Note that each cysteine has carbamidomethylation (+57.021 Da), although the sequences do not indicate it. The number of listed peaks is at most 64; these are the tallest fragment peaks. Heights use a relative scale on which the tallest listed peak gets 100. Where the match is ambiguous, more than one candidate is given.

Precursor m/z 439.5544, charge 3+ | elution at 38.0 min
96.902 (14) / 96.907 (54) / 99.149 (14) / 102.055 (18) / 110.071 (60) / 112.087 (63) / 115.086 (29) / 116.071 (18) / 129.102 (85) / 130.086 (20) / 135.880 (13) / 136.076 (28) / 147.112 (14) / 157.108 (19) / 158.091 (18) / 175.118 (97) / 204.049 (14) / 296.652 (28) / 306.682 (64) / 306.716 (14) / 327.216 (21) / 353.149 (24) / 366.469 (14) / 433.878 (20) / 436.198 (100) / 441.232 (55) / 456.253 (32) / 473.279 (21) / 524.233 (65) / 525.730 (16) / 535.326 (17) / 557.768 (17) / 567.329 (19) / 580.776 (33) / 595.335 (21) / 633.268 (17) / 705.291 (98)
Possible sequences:
#1 RIGERPGDTCR | 99%
Mods: only the fixed ones | Chemical formula: C51H89N21O18S | Theoretical neutral mass: 1315.6415 Da | Error: -0.1 ppm | Explained intensity: 59% | Neutral mass: 1315.641 Da
Annotation: 102.055 is E immonium, 112.087 is R-NH3 immonium, 157.108 is y1-H2O, 158.091 is y1-NH3, 175.118 is y1, 306.682 is b5++, 327.216 is b3, 353.149 is y6++, 433.878 is precursor-NH3+++, 436.198 is y3, 441.232 is b8++, 456.253 is b4, 524.233 is y9++, 580.776 is y10++, 595.335 is b5-NH3, 705.291 is y6

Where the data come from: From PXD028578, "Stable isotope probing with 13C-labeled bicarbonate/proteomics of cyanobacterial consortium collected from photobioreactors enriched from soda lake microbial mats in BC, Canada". The biological material was derived from Phormidium sp. OSCR. Sample details: material: cell pellet; treatment: 13C-bicarbonate (2% 13C); setting: stirred photobioreactor, 16:8 h light:dark. Proteins were digested with trypsin. How were the spectra acquired? On Q Exactive, using HCD.